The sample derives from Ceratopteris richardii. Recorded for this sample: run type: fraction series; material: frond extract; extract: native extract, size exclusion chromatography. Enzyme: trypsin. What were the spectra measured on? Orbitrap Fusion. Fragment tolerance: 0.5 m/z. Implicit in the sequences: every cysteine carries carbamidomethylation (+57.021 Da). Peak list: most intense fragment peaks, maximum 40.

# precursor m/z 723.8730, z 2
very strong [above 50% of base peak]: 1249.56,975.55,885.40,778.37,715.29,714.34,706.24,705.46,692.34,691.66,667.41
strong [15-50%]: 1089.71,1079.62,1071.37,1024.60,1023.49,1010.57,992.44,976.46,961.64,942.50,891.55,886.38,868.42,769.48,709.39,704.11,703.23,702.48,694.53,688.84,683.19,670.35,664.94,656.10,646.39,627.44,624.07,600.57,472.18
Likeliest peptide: DVGLSPAIM(+15.99)GAFPR (60%)
Identified fragments: b5 (472.18); y6 (694.53); y9 (975.55); y9 iso1 (976.46); b11-H2O (1010.57)